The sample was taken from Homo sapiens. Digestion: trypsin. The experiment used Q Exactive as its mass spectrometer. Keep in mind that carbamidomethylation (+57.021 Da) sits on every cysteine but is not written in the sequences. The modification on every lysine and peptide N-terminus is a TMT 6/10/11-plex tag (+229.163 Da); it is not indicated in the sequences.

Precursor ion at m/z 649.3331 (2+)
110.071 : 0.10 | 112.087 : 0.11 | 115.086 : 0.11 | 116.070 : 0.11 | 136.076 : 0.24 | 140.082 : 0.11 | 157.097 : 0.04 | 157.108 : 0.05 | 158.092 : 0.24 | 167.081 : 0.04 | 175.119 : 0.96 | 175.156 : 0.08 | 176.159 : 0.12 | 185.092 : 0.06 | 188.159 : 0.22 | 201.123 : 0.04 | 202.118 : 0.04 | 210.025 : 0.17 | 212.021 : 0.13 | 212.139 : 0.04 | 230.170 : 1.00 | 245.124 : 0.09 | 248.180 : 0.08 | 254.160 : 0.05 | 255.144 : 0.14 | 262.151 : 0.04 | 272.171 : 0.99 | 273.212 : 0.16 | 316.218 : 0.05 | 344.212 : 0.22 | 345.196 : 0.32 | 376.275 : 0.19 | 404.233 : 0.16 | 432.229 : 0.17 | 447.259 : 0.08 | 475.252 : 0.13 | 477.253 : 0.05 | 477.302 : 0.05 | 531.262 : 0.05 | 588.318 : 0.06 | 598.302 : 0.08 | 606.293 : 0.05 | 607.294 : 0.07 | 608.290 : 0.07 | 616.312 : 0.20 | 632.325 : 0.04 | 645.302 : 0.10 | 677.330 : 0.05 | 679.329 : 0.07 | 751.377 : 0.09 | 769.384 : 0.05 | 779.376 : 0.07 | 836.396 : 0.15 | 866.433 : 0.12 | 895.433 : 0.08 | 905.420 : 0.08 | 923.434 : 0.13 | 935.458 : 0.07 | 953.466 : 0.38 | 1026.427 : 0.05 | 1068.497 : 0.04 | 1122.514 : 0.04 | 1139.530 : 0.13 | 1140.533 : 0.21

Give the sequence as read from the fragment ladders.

With m/z 649.3331 and charge 2+, the precursor has a neutral mass of 1296.652 Da.

The y ions, taken from the C-terminus, build up from water plus a proton (19.018):
y1 175.119: +156.101 = R
y2 262.151: +87.032 = S
y? 769.384: +507.233 = residues left unassigned
y? 866.433: +97.049 = P
y? 953.466: +87.033 = S
What is left from the last y ion to MH+: 344.19 = D with the terminal +229.16

The b series is read from the N-terminus and starts from a proton (1.007):
b1 345.196: +344.189 = D with the terminal +229.16
b2 432.229: +87.033 = S
b4 616.312: +184.083 = maybe P + S; order not shown
b5 779.376: +163.064 = Y
b6 836.396: +57.020 = G
b7 923.434: +87.038 = S
MH+ minus water minus the last b ion: 356.21 = residues left unassigned

b 616.312 plus y 769.384 differs from the neutral mass plus two protons by 87.03 = S
b 923.434 plus y 262.151 differs from the neutral mass plus two protons by 113.08 = L/I

Matched peptide: DSPSYGSLSR. Calculated mass: 1296.651 Da. Note that the steps do not separate L from I.

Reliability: 0.99
Peak identities: y1 = 175.119; y2 = 262.151; y7 = 769.384; y8 = 866.433; y9 = 953.466; b1 = 345.196; b2 = 432.229; b4 = 616.312; b5 = 779.376; b6 = 836.396; b7 = 923.434; y1-H2O = 157.108; y1-NH3 = 158.092; y2-NH3 = 245.124; y7-H2O = 751.377; y9-H2O = 935.458; b4-H2O = 598.302; b7-H2O = 905.420; a2 = 404.233; a4 = 588.318; a7 = 895.433; imm. R-NH3 = 112.087; imm. Y = 136.076; tag ion = 230.170